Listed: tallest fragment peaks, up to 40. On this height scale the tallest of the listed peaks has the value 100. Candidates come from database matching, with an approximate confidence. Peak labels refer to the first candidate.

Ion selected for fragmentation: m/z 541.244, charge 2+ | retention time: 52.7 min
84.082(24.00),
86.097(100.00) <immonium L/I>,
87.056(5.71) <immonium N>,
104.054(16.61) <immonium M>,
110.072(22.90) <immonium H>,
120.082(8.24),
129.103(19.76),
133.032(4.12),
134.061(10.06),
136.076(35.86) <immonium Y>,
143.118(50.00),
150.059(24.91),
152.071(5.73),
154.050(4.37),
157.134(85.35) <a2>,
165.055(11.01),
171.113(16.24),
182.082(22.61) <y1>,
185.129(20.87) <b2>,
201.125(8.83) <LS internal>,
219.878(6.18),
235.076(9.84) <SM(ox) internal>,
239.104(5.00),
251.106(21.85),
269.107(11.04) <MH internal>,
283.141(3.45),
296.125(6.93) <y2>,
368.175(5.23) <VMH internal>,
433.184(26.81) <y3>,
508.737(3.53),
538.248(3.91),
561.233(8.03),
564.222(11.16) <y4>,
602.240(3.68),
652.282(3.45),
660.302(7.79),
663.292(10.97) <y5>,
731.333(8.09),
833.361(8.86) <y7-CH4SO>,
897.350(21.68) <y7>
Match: ALSM(ox)VMHNY
Assignment confidence: near certain, 99%
Elemental formula: C46H72N12O14S2
Calculated monoisotopic mass: 1080.4732 Da
Share of listed intensity explained: 63%
Protein: Retroelement silencing factor 1 (RESF1, Q9HCM1)
Position in protein: 737-745
Taxon: Homo sapiens
Measured neutral mass: 1080.473 Da
Order not shown by the fragments: A1-L2, S3-M4

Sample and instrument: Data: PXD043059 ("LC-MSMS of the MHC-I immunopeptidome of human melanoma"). Derived from Homo sapiens. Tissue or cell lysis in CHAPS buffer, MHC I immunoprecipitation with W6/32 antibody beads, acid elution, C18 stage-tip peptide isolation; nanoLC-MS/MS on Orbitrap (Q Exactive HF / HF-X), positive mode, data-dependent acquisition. Conditions of this sample: extract: MHC class I immunoprecipitated peptides. The analysis was done without digesting the sample with a protease.